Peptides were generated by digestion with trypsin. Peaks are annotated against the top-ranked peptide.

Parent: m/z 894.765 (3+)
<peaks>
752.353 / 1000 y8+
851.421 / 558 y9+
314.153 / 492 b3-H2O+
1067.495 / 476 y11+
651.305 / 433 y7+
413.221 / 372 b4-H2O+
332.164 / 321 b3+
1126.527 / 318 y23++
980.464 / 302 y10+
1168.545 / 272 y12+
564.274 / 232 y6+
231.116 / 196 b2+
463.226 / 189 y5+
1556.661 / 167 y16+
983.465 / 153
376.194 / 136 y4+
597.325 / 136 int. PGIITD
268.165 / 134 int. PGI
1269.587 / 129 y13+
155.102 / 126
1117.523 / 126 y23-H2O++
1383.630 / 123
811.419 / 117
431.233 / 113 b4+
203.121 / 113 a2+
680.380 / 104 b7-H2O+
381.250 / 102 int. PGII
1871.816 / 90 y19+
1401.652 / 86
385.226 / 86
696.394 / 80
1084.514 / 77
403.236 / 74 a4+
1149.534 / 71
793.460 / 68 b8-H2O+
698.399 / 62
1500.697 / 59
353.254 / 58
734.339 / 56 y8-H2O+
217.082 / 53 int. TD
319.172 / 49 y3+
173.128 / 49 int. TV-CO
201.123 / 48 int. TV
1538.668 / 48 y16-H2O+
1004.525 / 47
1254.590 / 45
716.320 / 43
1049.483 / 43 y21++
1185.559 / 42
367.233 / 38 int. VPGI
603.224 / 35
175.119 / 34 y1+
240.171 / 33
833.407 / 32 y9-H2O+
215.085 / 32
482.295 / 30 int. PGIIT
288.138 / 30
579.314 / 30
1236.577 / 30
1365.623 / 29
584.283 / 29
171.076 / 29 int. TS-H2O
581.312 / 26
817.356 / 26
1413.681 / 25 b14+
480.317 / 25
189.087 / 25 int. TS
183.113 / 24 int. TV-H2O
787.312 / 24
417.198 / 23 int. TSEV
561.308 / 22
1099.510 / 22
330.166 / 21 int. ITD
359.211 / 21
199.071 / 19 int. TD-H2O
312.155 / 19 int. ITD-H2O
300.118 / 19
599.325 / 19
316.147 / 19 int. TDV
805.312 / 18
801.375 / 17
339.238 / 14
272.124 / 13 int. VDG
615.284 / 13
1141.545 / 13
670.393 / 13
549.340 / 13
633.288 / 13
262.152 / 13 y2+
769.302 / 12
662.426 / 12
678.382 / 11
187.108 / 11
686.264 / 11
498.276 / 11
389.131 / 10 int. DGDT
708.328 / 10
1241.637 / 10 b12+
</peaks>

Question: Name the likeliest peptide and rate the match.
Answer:
#1 VMTVPGIITDVDGDTTSEVTSTSGGSR - very strong

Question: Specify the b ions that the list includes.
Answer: b2, b3, b4, b12 and b14.

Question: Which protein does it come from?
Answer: Probable alpha,alpha-trehalose-phosphate synthase [UDP-forming] 8 (TPS8, Q0WUI9), residues 30 to 56; number of other genes with the same peptide: 3.

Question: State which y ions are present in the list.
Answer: y1, y2, y3, y4, y5, y6, y7, y8, y9, y10, y11, y12, y13, y16, y19, y21 and y23.

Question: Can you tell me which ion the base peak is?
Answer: The ion observed at m/z 752.353 is y8+. It represents the last 8 residues (TSTSGGSR), charge 1+.